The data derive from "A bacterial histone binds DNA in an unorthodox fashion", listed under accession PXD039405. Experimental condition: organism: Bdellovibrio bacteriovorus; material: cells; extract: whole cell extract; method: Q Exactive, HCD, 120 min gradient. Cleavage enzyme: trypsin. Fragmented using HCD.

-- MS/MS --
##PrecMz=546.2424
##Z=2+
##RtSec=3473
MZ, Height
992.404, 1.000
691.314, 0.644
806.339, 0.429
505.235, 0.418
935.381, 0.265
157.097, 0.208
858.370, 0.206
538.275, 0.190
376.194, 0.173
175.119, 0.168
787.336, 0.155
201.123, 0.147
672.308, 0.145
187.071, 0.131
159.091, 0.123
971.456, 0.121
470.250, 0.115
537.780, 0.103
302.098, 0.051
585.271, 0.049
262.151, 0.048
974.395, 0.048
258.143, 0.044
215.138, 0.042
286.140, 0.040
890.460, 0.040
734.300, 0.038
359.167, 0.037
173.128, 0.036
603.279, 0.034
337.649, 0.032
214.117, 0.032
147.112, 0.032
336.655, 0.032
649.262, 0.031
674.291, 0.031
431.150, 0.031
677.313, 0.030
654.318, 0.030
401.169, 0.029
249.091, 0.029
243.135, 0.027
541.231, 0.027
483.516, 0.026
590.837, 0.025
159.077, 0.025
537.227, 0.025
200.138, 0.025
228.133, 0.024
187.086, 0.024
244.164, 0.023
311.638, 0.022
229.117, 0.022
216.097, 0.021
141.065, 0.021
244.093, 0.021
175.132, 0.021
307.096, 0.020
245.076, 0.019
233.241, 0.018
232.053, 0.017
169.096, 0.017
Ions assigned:
y1: 175.119
y2: 262.151
y3: 376.194
y4: 505.235
y5: 691.314
y6: 806.339
y7: 935.381
y8: 992.404
b2: 157.097
b3: 286.140
b4: 401.169
y3-NH3: 359.167
y5-NH3: 674.291
y5-NH3^2: 337.649
y8-H2O: 974.395
a3: 258.143
precursor-H2O^2: 537.227
internal GE-CO: 159.077
internal GE: 187.071
internal EN-CO: 216.097
internal EN: 244.093
internal ED: 245.076
internal GED: 302.098
immonium W: 159.091
Leading candidate: VGEDWENSR
Chance of being right: 99%
Molecular formula: C45H66N14O18 | Theoretical neutral mass: 1090.4680 Da | Cleavages seen: 8 of 8 | Source protein: Transcriptional regulator, MerR family (merR, Q6MPC6) | Protein positions: 150-158